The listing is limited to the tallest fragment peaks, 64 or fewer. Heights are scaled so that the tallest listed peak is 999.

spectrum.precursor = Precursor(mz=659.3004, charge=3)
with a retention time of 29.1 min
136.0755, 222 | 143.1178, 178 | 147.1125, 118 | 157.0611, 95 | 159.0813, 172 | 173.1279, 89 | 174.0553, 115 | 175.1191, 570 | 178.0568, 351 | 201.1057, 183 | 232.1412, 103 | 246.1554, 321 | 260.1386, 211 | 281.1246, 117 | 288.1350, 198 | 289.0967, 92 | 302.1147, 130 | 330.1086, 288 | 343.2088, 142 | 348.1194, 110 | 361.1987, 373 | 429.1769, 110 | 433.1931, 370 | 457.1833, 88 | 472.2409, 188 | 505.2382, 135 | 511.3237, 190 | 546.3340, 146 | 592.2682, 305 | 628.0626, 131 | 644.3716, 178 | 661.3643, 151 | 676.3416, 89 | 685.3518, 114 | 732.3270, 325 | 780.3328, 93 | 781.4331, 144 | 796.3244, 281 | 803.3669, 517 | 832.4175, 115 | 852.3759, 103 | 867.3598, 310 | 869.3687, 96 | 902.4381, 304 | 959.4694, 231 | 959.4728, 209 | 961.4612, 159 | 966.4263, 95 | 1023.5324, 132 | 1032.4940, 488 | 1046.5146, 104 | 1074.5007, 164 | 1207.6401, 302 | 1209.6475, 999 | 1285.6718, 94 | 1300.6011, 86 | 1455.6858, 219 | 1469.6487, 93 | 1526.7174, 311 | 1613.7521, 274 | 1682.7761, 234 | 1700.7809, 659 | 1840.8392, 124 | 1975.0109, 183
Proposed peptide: C[Carbamidomethyl]QNC[Carbamidomethyl]GAYVNQHSTIAPR [90%]
Theoretical neutral mass: 1974.8789 Da | Mass error: +0.3 ppm | Explained intensity: 11% | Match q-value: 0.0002 | Neutral mass: 1974.879 Da | Residues whose order the peaks leave open: C1-Q2, N3-A6, Y7-V8, N9-Q10, S12-I14, A15-P16
What each peak is:
136.0755, 222 immonium Y | 143.1178, 178 n/a | 147.1125, 118 n/a | 157.0611, 95 n/a | 159.0813, 172 n/a | 173.1279, 89 n/a | 174.0553, 115 n/a | 175.1191, 570 y1 | 178.0568, 351 n/a | 201.1057, 183 n/a | 232.1412, 103 n/a | 246.1554, 321 n/a | 260.1386, 211 n/a | 281.1246, 117 n/a | 288.1350, 198 n/a | 289.0967, 92 b2 | 302.1147, 130 n/a | 330.1086, 288 n/a | 343.2088, 142 y3 | 348.1194, 110 n/a | 361.1987, 373 n/a | 429.1769, 110 n/a | 433.1931, 370 n/a | 457.1833, 88 n/a | 472.2409, 188 n/a | 505.2382, 135 n/a | 511.3237, 190 n/a | 546.3340, 146 n/a | 592.2682, 305 n/a | 628.0626, 131 n/a | 644.3716, 178 y6 | 661.3643, 151 n/a | 676.3416, 89 n/a | 685.3518, 114 n/a | 732.3270, 325 n/a | 780.3328, 93 n/a | 781.4331, 144 y7 | 796.3244, 281 n/a | 803.3669, 517 n/a | 832.4175, 115 n/a | 852.3759, 103 n/a | 867.3598, 310 n/a | 869.3687, 96 n/a | 902.4381, 304 n/a | 959.4694, 231 n/a | 959.4728, 209 n/a | 961.4612, 159 n/a | 966.4263, 95 n/a | 1023.5324, 132 y9 | 1032.4940, 488 n/a | 1046.5146, 104 n/a | 1074.5007, 164 n/a | 1207.6401, 302 n/a | 1209.6475, 999 n/a | 1285.6718, 94 y11 | 1300.6011, 86 n/a | 1455.6858, 219 n/a | 1469.6487, 93 n/a | 1526.7174, 311 n/a | 1613.7521, 274 n/a | 1682.7761, 234 n/a | 1700.7809, 659 n/a | 1840.8392, 124 n/a | 1975.0109, 183 n/a

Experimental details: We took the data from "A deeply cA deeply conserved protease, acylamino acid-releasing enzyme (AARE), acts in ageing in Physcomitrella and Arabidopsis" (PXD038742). Sample conditions: organism: Physcomitrella patens. Enzyme: trypsin. Instrument for these spectra: Q Exactive.